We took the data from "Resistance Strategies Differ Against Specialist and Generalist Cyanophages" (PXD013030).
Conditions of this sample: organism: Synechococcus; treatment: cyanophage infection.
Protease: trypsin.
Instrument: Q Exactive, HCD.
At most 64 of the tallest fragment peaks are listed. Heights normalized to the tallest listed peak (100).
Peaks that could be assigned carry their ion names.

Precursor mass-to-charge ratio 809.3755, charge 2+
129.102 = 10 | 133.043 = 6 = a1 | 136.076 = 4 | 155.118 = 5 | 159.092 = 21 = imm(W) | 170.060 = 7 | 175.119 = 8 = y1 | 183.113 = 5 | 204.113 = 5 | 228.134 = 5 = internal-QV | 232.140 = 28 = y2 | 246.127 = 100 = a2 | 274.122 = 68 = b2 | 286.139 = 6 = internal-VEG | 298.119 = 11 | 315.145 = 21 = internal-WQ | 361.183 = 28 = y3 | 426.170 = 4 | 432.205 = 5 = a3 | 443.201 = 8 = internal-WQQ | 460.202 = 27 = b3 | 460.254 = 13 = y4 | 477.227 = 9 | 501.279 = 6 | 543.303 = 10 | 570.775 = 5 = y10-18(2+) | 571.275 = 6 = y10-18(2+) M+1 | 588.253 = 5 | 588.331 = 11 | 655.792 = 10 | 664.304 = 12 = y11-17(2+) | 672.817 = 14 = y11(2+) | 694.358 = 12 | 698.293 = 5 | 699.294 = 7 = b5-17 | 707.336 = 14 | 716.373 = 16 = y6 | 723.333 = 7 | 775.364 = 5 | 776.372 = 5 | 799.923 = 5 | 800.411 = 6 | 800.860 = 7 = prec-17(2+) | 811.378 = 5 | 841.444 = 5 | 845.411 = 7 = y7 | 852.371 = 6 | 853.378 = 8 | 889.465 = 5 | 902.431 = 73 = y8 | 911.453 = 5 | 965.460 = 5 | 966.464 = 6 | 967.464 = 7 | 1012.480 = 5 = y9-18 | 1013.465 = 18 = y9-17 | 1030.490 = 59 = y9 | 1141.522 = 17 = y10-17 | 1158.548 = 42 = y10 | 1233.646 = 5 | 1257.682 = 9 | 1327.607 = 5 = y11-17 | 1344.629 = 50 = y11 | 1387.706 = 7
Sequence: C[Carbamidomethyl]IWQQGEQQVEGR [99%]
Modified residues: carbamidomethylation on C1 | Molecular formula: C67H104N22O23S | Matched intensity: 75% | Measured neutral mass: 1616.736 Da | Order taken from the database: C1-I2